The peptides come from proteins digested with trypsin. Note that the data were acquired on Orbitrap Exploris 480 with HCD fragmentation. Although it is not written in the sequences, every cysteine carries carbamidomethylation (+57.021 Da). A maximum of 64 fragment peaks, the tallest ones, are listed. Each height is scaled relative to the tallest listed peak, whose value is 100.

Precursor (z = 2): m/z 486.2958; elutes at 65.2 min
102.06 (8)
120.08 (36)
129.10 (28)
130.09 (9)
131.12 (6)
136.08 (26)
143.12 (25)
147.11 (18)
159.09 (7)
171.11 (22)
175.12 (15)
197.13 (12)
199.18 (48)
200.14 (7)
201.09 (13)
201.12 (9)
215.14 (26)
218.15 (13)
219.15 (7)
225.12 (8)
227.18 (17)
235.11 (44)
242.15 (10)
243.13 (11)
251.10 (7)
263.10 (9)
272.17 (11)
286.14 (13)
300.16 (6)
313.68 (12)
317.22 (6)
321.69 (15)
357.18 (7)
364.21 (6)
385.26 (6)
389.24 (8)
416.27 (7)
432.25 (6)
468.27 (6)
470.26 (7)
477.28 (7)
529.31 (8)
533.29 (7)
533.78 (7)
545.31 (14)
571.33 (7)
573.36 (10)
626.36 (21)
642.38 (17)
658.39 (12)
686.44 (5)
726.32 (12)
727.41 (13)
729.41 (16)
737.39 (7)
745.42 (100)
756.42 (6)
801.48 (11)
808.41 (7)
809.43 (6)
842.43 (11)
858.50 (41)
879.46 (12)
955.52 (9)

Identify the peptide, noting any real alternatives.
LGDIAIIEK
Confidence in the match: fairly high

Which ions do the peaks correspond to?
  147.11 y1
  389.24 y3
  573.36 y5
  686.44 y6
  801.48 y7
  858.50 y8
  171.11 b2
  286.14 b3
  470.26 b5
  129.10 y1-H2O
  130.09 y1-NH3
  143.12 a2
  477.28 prec-H2O 2+
  102.06 Imm-E
Likely also present: DFLQLDTPPEKR, charge 3, m/z 486.92; its peaks: y1 175.12, b2 263.10, y5 626.36, y6 727.41, y7 842.43, y8 955.52